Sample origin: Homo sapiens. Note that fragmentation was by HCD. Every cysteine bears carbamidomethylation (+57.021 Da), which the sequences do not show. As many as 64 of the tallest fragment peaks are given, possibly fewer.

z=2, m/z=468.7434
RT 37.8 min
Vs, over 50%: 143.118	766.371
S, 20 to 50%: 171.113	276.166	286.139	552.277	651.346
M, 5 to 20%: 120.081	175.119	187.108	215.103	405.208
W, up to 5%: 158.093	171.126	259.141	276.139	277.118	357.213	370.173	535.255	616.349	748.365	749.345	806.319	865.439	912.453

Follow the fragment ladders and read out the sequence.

Precursor record: m/z 468.7434 | charge 2+ | neutral mass 935.472 Da.

Stepping through the y ions from the C-terminus, beginning from water plus a proton (19.018):
y1 175.119: +156.101 = R
y2 276.166: +101.047 = T
y3 405.208: +129.042 = E
y4 552.277: +147.069 = F
y5 651.346: +99.069 = V
y6 766.371: +115.025 = D
y7 865.439: +99.068 = V
How far from the last y ion to MH+? 71.04 = A

b series | from N-terminus | start H+ (1.007):
b2 171.113: +170.106 = a gap, perhaps A + V, or G + L/I
b3 286.139: +115.026 = D

Peptide match AVDVFETR; calc. mass 935.471 Da.

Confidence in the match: 99%
Fragment matches:
y6	766.37
a2	143.12
y4	552.28
y5	651.35
b2	171.11
y2	276.17
b3	286.14
int(VD-CO)	187.11
y1	175.12
y3	405.21
int(VD)	215.10
imm(F)	120.08
y2-NH3	259.14
y6-H2O	748.37
y6-NH3	749.35
int(FE)	277.12
y4-NH3	535.26
y1-NH3	158.09
y7	865.44